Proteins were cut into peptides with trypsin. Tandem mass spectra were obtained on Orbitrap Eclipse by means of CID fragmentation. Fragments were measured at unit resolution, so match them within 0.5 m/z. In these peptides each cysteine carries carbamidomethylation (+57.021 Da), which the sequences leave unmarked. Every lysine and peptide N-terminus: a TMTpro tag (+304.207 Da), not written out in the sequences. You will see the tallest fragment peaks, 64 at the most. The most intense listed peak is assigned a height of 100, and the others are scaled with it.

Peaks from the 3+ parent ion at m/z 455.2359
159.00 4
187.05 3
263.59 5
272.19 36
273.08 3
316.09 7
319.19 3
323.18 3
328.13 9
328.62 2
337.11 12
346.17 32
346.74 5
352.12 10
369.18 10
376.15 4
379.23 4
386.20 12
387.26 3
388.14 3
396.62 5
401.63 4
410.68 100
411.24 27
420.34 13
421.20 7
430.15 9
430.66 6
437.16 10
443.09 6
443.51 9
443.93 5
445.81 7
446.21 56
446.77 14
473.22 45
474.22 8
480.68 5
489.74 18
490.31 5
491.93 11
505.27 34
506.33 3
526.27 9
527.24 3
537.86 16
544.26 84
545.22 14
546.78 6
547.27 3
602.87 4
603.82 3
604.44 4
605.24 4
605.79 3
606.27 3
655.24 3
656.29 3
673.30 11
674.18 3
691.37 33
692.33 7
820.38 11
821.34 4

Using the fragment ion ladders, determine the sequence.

Neutral precursor mass: 1362.686 Da, from m/z 455.2359 at charge 3+.

y series | from C-terminus | start H2O + H+ (19.018):
y2 272.19: +253.17 = perhaps P + R (order unknown)
y3 386.20: +114.01 = N
y4 473.22: +87.02 = S
y5 544.26: +71.04 = A
y6 673.30: +129.04 = E
Remainder from the last y ion to MH+: 690.39 = a gap (residues unknown)

For the b series, read from the N-terminus and start from a proton (1.007):
b1 376.15: +375.14 = A with the terminal +304.21
b2 505.27: +129.12 = E
b3 691.37: +186.10 = W
b4 820.38: +129.01 = E

The steps fix AEWEASN[253.17], where a mass stands for residues that they leave open.

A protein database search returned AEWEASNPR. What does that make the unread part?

PR weighs 253.154, for the gap of 253.17.
Peptide mass: 1362.685 Da (calculated).

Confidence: 0.99
Marked peaks:
immonium W: 159.00
y2: 272.19
y6-H2O^2+: 328.13
y6^2+: 337.11
b3^2+: 346.17
y3-NH3: 369.18
b1: 376.15
y3: 386.20
y3 isotope: 387.26
b4^2+: 410.68
y7^2+: 430.15
b5-H2O^2+: 437.16
b5^2+: 446.21
y4: 473.22
y4 isotope: 474.22
b6^2+: 489.74
b2: 505.27
b2 isotope: 506.33
y5-H2O: 526.27
b7-H2O^2+: 537.86
y5: 544.26
y5 isotope: 545.22
b7^2+: 546.78
y6: 673.30
y6 isotope: 674.18
b3: 691.37
b3 isotope: 692.33
b4: 820.38
b4 isotope: 821.34